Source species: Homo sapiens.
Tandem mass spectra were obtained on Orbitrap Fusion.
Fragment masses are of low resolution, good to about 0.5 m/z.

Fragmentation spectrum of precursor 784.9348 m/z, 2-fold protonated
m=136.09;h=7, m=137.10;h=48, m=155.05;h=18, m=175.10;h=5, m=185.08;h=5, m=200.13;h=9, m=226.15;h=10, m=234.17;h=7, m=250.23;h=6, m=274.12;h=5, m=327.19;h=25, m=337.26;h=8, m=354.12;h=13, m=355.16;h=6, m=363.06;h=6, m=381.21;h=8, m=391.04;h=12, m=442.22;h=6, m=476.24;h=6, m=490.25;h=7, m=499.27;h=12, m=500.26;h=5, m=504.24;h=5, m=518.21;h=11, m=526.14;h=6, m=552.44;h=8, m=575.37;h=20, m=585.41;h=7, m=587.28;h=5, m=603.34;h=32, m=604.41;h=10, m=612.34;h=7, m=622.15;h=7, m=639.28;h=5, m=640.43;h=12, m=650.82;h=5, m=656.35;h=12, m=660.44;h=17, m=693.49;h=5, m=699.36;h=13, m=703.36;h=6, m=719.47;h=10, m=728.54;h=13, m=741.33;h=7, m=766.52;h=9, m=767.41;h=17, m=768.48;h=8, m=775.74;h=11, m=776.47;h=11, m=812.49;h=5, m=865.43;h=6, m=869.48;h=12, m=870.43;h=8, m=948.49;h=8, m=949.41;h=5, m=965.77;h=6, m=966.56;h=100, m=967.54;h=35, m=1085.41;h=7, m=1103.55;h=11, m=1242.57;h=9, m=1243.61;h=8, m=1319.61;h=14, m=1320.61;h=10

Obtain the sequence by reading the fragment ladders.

Since the precursor at m/z 784.9348 has charge 2+, its neutral mass is 1567.855 Da.

y series, read from the C-terminus, starting from water plus a proton (19.018):
y(n) 155.05: +136.03 = a stretch that the mass alone does not identify
y(n) 226.15: +71.10 = A
y(n) 327.19: +101.04 = T
y(n) 442.22: +115.03 = D
y(n) 499.27: +57.05 = G
y(n) 612.34: +113.07 = L/I
y(n) 699.36: +87.02 = S
y(n) 812.49: +113.13 = L/I
y(n) 869.48: +56.99 = G
y(n) 966.56: +97.08 = P
y(n) 1103.55: +136.99 = H
y(n) 1319.61: +216.06 = a gap (could be D + T, or E + S, in either order)
Going from the last y ion to the whole peptide (MH+): 249.25 = a stretch that the mass alone does not identify

Here is the b series, read from the N-terminus and starting from a proton (1.007):
b(n) 250.23: +249.22 = a stretch that the mass alone does not identify
b(n) 337.26: +87.03 = S
b(n) 603.34: +266.08 = a gap (could be E + H, in either order)
b(n) 1242.57: +639.23 = a stretch that the mass alone does not identify
(MH+ - H2O) less the final b ion: 308.28 = a stretch that the mass alone does not identify

The complement of y 1103.55 lies 129.06 from b 337.26: E

These steps get as far as [gap 249.22]SEHPGLSLGDTA[gap 136.03], leaving the gaps open. L = Leu or Ile.

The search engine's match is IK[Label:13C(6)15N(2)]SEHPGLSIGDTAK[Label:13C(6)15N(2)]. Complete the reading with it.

249.22: IK[Label:13C(6)15N(2)], 249.193 by calculation
136.03: K[Label:13C(6)15N(2)], 136.109 by calculation
Calculated mass 1567.854 Da; observed 1567.855 Da.

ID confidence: almost certain
Annotated peaks:
y_1-H2O 137.10
y_1 155.05
y_2 226.15
b_2 250.23
y_3 327.19
b_3 337.26
y_4 442.22
y_5 499.27
y_5 13C 500.26
y_11^2 552.44
a_5 575.37
b_5-H2O 585.41
b_5 603.34
b_5 13C 604.41
y_6 612.34
y_13^2 660.44
y_7 699.36
y_14-H2O^2 719.47
y_14^2 728.54
prec-H2O^2 775.74
y_8 812.49
y_9 869.48
y_10-H2O 948.49
y_10 966.56
y_10 13C 967.54
y_11 1103.55
b_12 1242.57
b_12 13C 1243.61
y_13 1319.61
y_13 13C 1320.61